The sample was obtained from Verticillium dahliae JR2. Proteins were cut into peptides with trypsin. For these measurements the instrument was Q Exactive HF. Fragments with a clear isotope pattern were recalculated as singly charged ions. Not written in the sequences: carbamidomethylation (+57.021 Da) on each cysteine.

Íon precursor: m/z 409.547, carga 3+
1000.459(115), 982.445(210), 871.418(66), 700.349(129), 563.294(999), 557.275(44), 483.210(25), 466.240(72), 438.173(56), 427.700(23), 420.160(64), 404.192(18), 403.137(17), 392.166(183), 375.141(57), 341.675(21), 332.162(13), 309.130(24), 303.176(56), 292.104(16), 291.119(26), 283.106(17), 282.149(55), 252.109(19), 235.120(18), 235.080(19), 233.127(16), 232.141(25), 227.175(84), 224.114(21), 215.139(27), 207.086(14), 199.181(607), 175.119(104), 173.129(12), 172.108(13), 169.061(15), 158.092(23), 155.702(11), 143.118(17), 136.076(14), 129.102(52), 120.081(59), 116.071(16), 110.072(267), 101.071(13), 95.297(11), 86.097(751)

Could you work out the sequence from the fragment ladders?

From precursor m/z 409.547 and charge 3+, the neutral mass comes to 1225.619 Da.

Take water plus a proton (19.018) as the start and read the y series from the C-terminus:
y1 175.119: +156.101 = R
y2 232.141: +57.022 = G
y3 303.176: +71.035 = A
y4 466.240: +163.064 = Y
y5 563.294: +97.054 = P
y6 700.349: +137.055 = H
y8 871.418: +171.069 = possibly G + N
y9 1000.459: +129.041 = E
The gap from the last y ion to the whole peptide (MH+) is 226.17, which corresponds to a mass that would fit L/I + L/I

Partial sequence: <gap 226.17>E<gap 171.069>HPYAGR.

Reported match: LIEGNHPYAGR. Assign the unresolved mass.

226.17 Da is LI, whose residues add up to 226.168.
171.069 Da is GN, whose residues add up to 171.064.
Whole peptide: calculated 1225.620 Da, measured 1225.619.

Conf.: 99%
Fragment assignments:
175.119  y1
232.141  y2
303.176  y3
466.240  y4
563.294  y5
282.149  y5^2+
700.349  y6
871.418  y8
1000.459  y9
557.275  y10^2+
227.175  b2
158.092  y1-NH3
427.700  y8-NH3^2+
982.445  y9-H2O
199.181  a2
224.114  NH-CO internal
235.120  HP internal
252.109  NH internal
309.130  GNH internal
332.162  PYA internal
438.173  EGNH internal
86.097  immonium L/I
110.072  immonium H
136.076  immonium Y